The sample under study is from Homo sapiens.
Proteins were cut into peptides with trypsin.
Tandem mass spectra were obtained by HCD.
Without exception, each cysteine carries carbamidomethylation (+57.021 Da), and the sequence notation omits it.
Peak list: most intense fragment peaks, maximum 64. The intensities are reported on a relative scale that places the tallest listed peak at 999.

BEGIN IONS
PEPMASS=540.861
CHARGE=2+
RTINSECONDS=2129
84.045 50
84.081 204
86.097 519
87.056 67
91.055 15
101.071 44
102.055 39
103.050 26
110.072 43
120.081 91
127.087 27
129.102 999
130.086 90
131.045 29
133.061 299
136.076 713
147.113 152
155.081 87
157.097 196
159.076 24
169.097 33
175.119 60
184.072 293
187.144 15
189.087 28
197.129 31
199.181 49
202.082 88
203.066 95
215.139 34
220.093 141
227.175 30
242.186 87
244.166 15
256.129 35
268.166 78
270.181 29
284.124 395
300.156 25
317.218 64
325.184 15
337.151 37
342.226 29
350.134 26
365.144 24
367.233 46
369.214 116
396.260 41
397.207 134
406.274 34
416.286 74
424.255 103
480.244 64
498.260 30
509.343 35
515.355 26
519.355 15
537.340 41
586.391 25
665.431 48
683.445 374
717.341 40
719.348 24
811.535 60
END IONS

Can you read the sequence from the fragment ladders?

Taking the precursor at m/z 540.861 with its charge of 2+, we get a neutral mass of 1079.707 Da.

y series (read from the C-terminus; start 19.018, water plus a proton):
y1 147.113: +128.095 = K
y3 317.218: +170.105 = a gap consistent with A + V, or G + L/I
y4 416.286: +99.068 = V
y5 515.355: +99.069 = V
y6 586.391: +71.036 = A
y7 683.445: +97.054 = P
y8 811.535: +128.090 = K
Delta (MH+ - last y): 269.18 = a gap consistent with L/I + R

For the b series, read from the N-terminus and start from a proton (1.007):
b ion 157.097: +156.090 = a gap consistent with R, or G + V
b ion 270.181: +113.084 = L/I
b ion 665.431: +395.250 = an unassigned stretch

These singly charged ions give only part of the sequence: <gap 156.090>LKPAVV<gap 170.105>K. Mass does not tell L from I, so L stands for either.

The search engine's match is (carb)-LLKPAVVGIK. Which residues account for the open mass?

156.090: (carb)-L, 156.090 by calculation
170.105: GI, 170.106 by calculation
Its calculated mass is 1079.707 Da, and the precursor gives 1079.707.

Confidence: 99%
Annotated peaks: {"129.102": "a(1)", "86.097": "imm(L/I)", "683.445": "y(7)", "84.081": "imm(K-NH3)", "157.097": "b(1)", "147.113": "y(1)", "424.255": "PAVVG internal", "130.086": "y(1)-NH3", "242.186": "a(2)", "268.166": "PAV internal", "416.286": "y(4)", "317.218": "y(3)", "811.535": "y(8)", "665.431": "b(6)", "367.233": "PAVV internal", "537.340": "PAVVGI internal", "396.260": "KPAV internal", "406.274": "y(8)²⁺", "169.097": "PA internal", "342.226": "y(7)²⁺", "270.181": "b(2)", "515.355": "y(5)", "586.391": "y(6)"}